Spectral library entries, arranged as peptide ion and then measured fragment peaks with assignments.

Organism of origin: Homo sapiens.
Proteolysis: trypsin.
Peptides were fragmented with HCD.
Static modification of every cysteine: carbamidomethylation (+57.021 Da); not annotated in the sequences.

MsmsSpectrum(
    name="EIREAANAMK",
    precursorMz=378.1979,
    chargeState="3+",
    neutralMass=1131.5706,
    ms2=[(102.055, 218, "a1"), (104.053, 217, "immonium M"), (110.072, 95), (112.087, 47, "immonium R-NH3"), (115.087, 59), (120.081, 219), (127.087, 77), (129.066, 70), (129.103, 505, "y1-H2O"), (130.087, 394, "y1-NH3"), (136.076, 35), (141.066, 68), (147.113, 669, "y1"), (155.081, 38), (158.093, 115, "internal AN-CO"), (169.061, 60), (175.089, 82), (186.088, 290, "internal AN"), (191.116, 34, "b3-H2O++"), (194.089, 79), (197.129, 286), (215.094, 118), (215.139, 120, "a2"), (224.103, 44), (225.124, 43, "b2-H2O"), (228.135, 37), (241.640, 111), (244.166, 45), (255.638, 67, "b4-H2O++"), (257.124, 132, "internal AAN"), (260.143, 55, "y2-H2O"), (268.153, 216), (278.154, 428, "y2"), (286.149, 58, "internal RE"), (295.141, 158), (311.184, 69), (315.166, 35), (317.128, 99, "internal NAM"), (346.691, 34), (349.191, 313, "y3"), (381.225, 441, "b3-H2O"), (428.209, 83), (445.728, 98, "y8++"), (446.206, 286, "y4-NH3"), (463.234, 409, "y4"), (482.273, 360), (492.257, 34), (502.271, 57, "y9++"), (510.267, 963, "b4-H2O"), (517.245, 152, "y5-NH3"), (528.279, 57, "b4"), (534.271, 179, "y5"), (535.297, 97), (553.310, 389), (563.294, 157), (571.322, 49, "a5"), (581.305, 999, "b5-H2O"), (599.316, 95, "b5"), (613.307, 38), (624.348, 146), (634.331, 55), (652.342, 259, "b6-H2O"), (670.355, 54, "b6"), (766.384, 66, "b7-H2O")]
)
Conf.: very strong, 99%

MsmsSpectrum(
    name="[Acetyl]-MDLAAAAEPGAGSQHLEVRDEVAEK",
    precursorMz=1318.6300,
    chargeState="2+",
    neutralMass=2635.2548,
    ms2=[(174.058, 32, "b1"), (201.123, 23), (289.084, 110, "b2"), (300.154, 31, "internal DLA"), (347.191, 49, "y3"), (374.173, 161, "a3"), (402.168, 580, "b3"), (446.260, 43, "y4"), (455.193, 27, "b4-H2O"), (473.204, 999, "b4"), (498.229, 33, "internal PGAGSQ"), (544.241, 865, "b5"), (575.302, 70, "y5"), (615.278, 639, "b6"), (635.288, 31), (686.315, 199, "b7"), (690.326, 26, "y6"), (738.362, 30), (773.882, 50), (799.397, 28), (817.404, 23), (838.401, 110), (846.427, 96, "y7"), (847.409, 66), (862.932, 29, "y16++"), (877.416, 34), (902.452, 76, "y17-H2O++"), (911.454, 792, "y17++"), (945.496, 127, "y8"), (966.971, 80, "y18-H2O++"), (973.961, 22, "b19++"), (975.974, 66, "y18++"), (1011.493, 90, "y19++"), (1047.012, 100, "y20++"), (1074.536, 104, "y9"), (1082.529, 91, "y21++"), (1096.004, 24, "b21++"), (1118.050, 43, "y22++"), (1145.540, 34, "b22++"), (1174.590, 112, "y23++"), (1181.057, 40, "b23++"), (1187.622, 93, "y10"), (1232.104, 40, "y24++"), (1245.578, 55, "b24++"), (1247.611, 27), (1254.574, 29), (1309.626, 89, "precursor-H2O++"), (1324.680, 97, "y11"), (1376.645, 29), (1475.708, 23), (1539.763, 32, "y13"), (1550.755, 27), (1562.725, 30, "b16"), (1596.790, 93, "y14"), (1667.832, 28, "y15"), (1675.793, 48), (1691.757, 26, "b17"), (1693.814, 43), (1724.845, 34, "y16"), (1803.891, 31, "y17-H2O"), (1821.900, 453, "y17"), (1950.936, 51, "y18"), (2021.977, 58, "y19"), (2093.024, 35, "y20")]
)
Conf.: very strong, 99%